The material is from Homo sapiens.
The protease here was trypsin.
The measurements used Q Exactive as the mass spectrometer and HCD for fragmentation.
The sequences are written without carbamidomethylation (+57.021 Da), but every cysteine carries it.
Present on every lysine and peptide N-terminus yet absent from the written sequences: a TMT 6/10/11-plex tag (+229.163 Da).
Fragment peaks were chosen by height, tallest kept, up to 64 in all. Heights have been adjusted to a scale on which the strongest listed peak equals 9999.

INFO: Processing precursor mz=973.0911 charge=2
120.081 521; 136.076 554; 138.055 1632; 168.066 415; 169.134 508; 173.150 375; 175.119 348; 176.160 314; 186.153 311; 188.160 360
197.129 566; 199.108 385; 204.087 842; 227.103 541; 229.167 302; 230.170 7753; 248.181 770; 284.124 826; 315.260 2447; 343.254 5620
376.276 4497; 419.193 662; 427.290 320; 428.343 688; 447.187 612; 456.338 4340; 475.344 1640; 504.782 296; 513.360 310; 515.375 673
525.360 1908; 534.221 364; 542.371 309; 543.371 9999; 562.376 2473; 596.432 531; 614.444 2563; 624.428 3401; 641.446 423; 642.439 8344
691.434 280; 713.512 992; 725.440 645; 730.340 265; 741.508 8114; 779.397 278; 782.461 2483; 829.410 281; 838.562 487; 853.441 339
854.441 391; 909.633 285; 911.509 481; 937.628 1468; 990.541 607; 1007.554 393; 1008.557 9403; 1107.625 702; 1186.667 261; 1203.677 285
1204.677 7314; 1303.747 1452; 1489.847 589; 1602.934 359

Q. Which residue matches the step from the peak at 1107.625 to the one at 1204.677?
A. A gap of 97.052 fits proline (P), residue mass 97.053.

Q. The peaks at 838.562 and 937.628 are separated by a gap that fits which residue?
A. The spacing of 99.066 matches valine (V), whose residue mass is 99.068.

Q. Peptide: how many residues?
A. Its length is 14 residues.

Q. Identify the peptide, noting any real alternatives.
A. LLSVVPVPEGYSVK (secure, 99%)

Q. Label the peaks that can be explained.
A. {"b3": 543.371, "y7": 1008.557, "b4": 642.439, "b5": 741.508, "intact tag": 230.170, "y9": 1204.677, "b1": 343.254, "y1": 376.276, "b2": 456.338, "b4-H2O": 624.428, "a4": 614.444, "y5": 782.461, "y3": 562.376, "a1": 315.260, "b3-H2O": 525.360, "y2": 475.344, "b7": 937.628, "y10": 1303.747, "a5": 713.512, "internal-PEG": 284.124, "y8": 1107.625, "a2": 428.343, "a3": 515.375, "y4": 725.440, "internal-PEGY": 447.187, "y7-H2O": 990.541, "y12": 1489.847, "internal-VP": 197.129, "immonium Y": 136.076, "internal-PE": 227.103, "internal-VP-CO": 169.134, "b6": 838.562, "y6": 911.509, "internal-PE-CO": 199.108, "internal-PEGYS": 534.221, "y13": 1602.934, "y7++": 504.782, "a7": 909.633, "y9-H2O": 1186.667}

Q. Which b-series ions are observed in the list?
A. b1, b2, b3, b4, b5, b6 and b7.